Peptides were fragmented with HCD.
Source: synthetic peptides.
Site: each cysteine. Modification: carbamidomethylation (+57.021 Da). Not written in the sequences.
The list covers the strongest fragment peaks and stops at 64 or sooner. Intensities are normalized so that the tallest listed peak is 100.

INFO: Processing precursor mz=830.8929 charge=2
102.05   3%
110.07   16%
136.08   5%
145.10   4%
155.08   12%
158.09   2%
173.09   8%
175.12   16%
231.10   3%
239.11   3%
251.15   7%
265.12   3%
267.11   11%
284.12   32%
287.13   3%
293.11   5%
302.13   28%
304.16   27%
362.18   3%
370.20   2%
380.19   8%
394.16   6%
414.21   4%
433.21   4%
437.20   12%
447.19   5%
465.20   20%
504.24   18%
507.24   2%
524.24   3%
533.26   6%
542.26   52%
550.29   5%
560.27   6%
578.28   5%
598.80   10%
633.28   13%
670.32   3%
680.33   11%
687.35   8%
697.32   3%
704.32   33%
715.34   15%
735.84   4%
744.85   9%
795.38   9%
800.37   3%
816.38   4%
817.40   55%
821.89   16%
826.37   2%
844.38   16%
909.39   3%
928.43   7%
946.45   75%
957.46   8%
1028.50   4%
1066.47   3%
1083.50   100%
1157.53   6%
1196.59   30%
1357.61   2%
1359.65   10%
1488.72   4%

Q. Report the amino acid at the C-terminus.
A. Arginine (R).

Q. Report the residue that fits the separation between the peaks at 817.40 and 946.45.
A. The spacing comes out at 129.05. That corresponds to glutamate (E), residue mass 129.04.

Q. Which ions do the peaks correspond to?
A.
- y9, 1083.50
- y8, 946.45
- y7, 817.40
- y9^2, 542.26
- y6, 704.32
- b3-H2O, 284.12
- y10, 1196.59
- b3, 302.13
- y2, 304.16
- b4, 465.20
- y4, 504.24
- p-H2O^2, 821.89
- y1, 175.12
- b7, 844.38
- imm H, 110.07
- b6, 715.34
- y5, 633.28
- a4, 437.20
- b2-H2O, 155.08
- y11^2, 680.33
- internal-HE, 267.11
- y11, 1359.65
- y10^2, 598.80
- y12^2, 744.85
- y13^2, 795.38
- a6, 687.35
- internal-LHE, 380.19
- b2, 173.09
- b8, 957.46
- y8-H2O, 928.43
- internal-LH, 251.15
- b5-H2O, 560.27
- internal-TEY, 394.16
- y9-H2O^2, 533.26
- b5, 578.28
- imm Y, 136.08
- a5, 550.29
- internal-EY, 293.11
- b4-H2O, 447.19
- y12-H2O^2, 735.84
- internal-YLH, 414.21
- b9, 1028.50
- a2, 145.10
- y3, 433.21
- a7, 816.38
- y9-NH3, 1066.47
- imm E, 102.05
- internal-TE, 231.10
- internal-LHE-H2O, 362.18
- y7-NH3, 800.37
- internal-EY-CO, 265.12
- y2-NH3, 287.13
- b6-H2O, 697.32
- internal-HE-CO, 239.11
- b7-H2O, 826.37
- internal-TEYL, 507.24
- y1-NH3, 158.09

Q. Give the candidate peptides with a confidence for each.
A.
1. ATEYLHELAEAEER - 99%

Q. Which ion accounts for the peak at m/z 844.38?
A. Peak at m/z 844.38, assigned b7: the first 7 residues (ATEYLHE), charge 1+.

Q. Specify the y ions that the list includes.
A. y1, y2, y3, y4, y5, y6, y7, y8, y9, y10, y11, y12 and y13.

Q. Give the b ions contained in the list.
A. b2, b3, b4, b5, b6, b7, b8 and b9.